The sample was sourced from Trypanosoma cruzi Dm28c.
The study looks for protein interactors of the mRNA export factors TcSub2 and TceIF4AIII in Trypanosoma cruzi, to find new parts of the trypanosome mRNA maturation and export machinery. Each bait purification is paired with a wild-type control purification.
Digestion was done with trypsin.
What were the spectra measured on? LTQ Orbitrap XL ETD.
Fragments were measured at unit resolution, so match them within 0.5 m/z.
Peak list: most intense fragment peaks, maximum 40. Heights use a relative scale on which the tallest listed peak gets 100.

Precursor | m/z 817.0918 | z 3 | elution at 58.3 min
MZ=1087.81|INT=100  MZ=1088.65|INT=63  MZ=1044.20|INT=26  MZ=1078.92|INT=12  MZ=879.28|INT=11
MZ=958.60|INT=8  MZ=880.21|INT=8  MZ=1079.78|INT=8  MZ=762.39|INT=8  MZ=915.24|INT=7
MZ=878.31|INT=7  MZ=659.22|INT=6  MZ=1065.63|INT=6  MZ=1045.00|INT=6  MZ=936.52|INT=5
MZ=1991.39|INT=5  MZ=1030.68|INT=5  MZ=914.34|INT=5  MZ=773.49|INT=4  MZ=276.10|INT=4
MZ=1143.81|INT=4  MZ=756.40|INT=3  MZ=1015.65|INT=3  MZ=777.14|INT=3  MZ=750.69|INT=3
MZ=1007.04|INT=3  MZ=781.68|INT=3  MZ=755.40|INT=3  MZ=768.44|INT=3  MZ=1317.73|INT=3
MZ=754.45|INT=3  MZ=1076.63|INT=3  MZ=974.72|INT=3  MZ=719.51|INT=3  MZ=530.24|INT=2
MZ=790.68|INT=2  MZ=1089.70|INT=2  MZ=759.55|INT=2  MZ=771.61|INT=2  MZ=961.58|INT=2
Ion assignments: 1087.81: y21(2+) | 1044.20: y20(2+) | 1078.92: y21-H2O(2+) or y21-NH3(2+) | 879.28: y16(2+) | 659.22: y12(2+) | 914.34: y17(2+) | 773.49: b16(2+) | 276.10: b2 | 1015.65: y19(2+) | 530.24: y4 | 961.58: y8
Proposed sequence: FQSGS[Formyl]SAQQAIAGLNGFNILNKR (20%); else FQSGSS[Formyl]AQQAIAGLNGFNILNKR (20%)